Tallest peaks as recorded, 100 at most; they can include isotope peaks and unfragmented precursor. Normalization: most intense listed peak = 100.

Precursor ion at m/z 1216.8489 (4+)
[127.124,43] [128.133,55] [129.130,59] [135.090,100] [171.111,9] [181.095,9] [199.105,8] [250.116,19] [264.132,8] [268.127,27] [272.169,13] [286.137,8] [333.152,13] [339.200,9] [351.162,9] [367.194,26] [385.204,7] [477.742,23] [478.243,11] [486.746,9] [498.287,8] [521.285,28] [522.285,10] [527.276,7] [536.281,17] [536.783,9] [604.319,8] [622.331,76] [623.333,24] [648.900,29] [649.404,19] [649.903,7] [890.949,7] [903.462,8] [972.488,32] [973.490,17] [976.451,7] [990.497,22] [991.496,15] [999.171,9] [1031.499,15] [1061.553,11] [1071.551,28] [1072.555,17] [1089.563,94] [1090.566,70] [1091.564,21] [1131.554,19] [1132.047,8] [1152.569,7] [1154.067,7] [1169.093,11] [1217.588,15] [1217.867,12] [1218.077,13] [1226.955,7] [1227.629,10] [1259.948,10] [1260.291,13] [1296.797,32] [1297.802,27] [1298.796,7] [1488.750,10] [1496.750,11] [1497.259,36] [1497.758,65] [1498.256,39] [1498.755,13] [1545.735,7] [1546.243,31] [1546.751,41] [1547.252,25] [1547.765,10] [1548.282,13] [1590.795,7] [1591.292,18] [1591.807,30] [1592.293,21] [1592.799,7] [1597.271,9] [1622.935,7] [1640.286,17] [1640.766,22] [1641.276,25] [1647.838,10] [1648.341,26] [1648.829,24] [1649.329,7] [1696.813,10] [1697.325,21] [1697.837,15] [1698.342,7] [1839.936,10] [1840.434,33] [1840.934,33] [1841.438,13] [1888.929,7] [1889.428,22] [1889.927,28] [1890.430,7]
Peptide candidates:
* (+304.21)-TDTPPSSVPTSVISTPSTEEIQSETPGDAQGS(+79.97)PPELK(+304.21)RPR | 0.85
* none of these | 0.15
Calculated monoisotopic mass: 4863.4312 Da | Source protein: Chromatin assembly factor 1 subunit B (CHAF1B, Q13112) | Species: Homo sapiens | Precursor neutral mass: 4863.366 Da
Fragment ions: 272.169 y2; 1296.797 y8; 648.900 y8++; 1545.735 y25++; 521.285 b2; 622.331 b3; 903.462 b6; 990.497 b7; 1089.563 b8; 1496.750 y25-H3PO4++; 1590.795 y27-H3PO4++; 604.319 b3-H2O; 972.488 b7-H2O; 1071.551 b8-H2O; 171.111 int(TP-CO); 181.095 int(TP-H2O); 199.105 int(TP); 268.127 int(PTS-H2O); 286.137 int(PTS); 385.204 int(SVPT); 498.287 int(PTSVI); 127.124 reporter; 128.133 reporter; 129.130 reporter; 522.285 b2 isotope; 623.333 b3 isotope; 649.404 y8++ isotope; 649.903 y8++ 2nd isotope; 973.490 b7-H2O isotope; 991.496 b7 isotope; 1072.555 b8-H2O isotope; 1090.566 b8 isotope; 1091.564 b8 2nd isotope; 1297.802 y8 isotope; 1298.796 y8 2nd isotope; 1497.259 y25-H3PO4++ isotope; 1497.758 y25-H3PO4++ 2nd isotope; 1498.256 y25-H3PO4++ 3rd isotope; 1591.292 y27-H3PO4++ isotope; 1591.807 y27-H3PO4++ 2nd isotope

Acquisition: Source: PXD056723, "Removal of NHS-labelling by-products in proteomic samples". The study's record names Homo sapiens and Bos taurus. The sample: strain: Expi293; material: cell line tryptic peptides; treatment: pooled quench conditions; extract: phosphopeptide enriched (Zr IMAC); pooled channels: Tris, hydroxylamine, methylamine quench. Digestion protease: trypsin. Fragmentation: HCD; instrument: Orbitrap Ascend.